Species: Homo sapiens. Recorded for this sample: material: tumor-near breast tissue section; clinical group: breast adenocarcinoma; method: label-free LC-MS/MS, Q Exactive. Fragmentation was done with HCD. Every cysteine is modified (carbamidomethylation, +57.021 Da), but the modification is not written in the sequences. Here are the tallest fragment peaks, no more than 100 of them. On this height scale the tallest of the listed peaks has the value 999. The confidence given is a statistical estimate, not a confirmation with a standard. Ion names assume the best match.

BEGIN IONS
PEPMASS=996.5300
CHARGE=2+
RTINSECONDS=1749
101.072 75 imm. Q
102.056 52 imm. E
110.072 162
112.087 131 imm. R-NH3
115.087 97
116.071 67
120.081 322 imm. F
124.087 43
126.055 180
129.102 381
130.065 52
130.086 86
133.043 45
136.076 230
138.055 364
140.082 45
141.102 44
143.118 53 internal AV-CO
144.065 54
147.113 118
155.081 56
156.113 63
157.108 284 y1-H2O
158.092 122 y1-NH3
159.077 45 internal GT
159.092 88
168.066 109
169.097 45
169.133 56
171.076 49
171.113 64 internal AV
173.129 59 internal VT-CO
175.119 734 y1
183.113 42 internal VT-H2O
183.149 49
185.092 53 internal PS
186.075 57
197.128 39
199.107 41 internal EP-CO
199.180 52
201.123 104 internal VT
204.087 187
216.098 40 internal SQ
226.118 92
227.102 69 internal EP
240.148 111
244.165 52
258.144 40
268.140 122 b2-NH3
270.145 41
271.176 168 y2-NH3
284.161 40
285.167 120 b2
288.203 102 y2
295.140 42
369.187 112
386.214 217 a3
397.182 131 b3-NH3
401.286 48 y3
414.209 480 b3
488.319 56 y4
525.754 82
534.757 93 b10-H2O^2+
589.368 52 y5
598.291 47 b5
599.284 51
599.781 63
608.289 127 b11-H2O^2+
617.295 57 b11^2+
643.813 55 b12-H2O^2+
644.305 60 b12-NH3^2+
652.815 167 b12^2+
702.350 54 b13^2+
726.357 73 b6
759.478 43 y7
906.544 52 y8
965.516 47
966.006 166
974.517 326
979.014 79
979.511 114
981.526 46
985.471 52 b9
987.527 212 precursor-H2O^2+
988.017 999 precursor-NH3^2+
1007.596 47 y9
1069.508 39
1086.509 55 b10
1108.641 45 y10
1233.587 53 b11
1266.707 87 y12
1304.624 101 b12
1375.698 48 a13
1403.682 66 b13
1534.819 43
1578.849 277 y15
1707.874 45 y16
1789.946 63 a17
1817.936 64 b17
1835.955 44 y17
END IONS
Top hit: RQEPSQGTTTFAVTSILR - 0.99
Calculated monoisotopic mass: 1991.0436 Da
Explained intensity: 61%
From protein: Immunoglobulin heavy constant alpha 1 (IGHA1, P01876)
Taxon: Homo sapiens
Observed mass: 1991.045 Da
Order not fixed by the main ion series: P4-S5, G7-T8